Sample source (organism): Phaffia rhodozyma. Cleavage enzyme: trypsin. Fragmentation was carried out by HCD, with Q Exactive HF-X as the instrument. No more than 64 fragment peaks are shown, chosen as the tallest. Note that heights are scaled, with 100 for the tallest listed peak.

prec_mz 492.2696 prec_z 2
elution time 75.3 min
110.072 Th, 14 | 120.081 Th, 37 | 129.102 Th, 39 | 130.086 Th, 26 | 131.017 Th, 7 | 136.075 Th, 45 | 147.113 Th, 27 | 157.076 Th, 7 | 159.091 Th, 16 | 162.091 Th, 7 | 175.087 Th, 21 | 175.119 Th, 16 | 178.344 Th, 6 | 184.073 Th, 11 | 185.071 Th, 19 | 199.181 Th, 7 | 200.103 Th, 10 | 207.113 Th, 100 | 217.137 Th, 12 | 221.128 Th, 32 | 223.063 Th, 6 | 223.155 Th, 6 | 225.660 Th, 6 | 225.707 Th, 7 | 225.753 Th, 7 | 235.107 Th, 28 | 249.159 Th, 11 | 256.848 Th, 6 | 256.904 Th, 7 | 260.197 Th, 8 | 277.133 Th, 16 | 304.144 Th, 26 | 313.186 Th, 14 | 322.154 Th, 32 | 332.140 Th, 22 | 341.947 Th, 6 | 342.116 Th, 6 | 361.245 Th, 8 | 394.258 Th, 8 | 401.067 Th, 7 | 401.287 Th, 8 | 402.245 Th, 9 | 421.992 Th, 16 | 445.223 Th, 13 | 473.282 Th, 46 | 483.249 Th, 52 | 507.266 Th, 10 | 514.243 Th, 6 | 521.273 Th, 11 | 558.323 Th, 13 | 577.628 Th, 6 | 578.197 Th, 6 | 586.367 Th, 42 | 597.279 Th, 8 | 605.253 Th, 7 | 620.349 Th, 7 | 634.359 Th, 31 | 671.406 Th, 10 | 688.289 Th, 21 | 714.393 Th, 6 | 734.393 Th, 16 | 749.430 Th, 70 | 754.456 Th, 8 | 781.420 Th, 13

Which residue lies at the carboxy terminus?
R, arginine.

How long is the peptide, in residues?
Peptide length = 8 residues.

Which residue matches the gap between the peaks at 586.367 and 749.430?
Gap: 163.063 | Match: tyrosine (Y) | Residue mass: 163.063

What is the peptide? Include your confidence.
SFYLANLR
Confidence in the match: 0.99

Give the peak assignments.
175.119 y1 +R, 402.245 y3 +NL, 473.282 y4 +A, 586.367 y5 +L, 749.430 y6 +Y, 235.107 b2 +SF, 207.113 a2, 120.081 imm(F), 136.075 imm(Y)